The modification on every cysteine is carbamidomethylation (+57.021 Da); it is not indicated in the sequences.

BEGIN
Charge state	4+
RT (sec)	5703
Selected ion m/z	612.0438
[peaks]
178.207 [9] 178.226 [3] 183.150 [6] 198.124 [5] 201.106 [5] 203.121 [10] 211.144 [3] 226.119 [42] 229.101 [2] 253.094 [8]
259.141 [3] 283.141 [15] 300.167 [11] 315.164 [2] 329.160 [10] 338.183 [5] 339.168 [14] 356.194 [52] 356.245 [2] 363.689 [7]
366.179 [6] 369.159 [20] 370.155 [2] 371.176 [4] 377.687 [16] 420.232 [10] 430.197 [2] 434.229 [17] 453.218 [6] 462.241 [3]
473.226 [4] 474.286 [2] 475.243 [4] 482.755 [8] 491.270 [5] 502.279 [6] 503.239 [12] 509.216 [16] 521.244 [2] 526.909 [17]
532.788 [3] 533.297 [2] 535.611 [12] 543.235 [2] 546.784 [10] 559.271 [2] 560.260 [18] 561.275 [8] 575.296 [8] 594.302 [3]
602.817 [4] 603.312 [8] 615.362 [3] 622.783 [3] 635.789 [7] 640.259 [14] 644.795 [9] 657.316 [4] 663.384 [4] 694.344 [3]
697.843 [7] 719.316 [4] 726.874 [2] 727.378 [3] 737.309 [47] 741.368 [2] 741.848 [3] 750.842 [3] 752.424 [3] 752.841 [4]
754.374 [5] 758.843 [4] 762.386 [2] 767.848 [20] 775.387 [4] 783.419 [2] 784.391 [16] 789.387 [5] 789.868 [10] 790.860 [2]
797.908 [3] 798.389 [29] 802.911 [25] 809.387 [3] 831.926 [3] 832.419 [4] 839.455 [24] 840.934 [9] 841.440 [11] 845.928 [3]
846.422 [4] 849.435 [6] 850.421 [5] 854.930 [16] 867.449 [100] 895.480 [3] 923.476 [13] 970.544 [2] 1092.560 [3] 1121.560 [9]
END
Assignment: unknown
Precursor neutral mass: 2444.146 Da

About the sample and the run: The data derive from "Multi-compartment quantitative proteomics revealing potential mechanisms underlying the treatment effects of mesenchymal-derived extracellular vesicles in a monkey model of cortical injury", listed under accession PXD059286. Species sampled: Macaca mulatta. Proteins were cut into peptides with trypsin. Fragmentation by HCD; spectra measured on Orbitrap Fusion Lumos.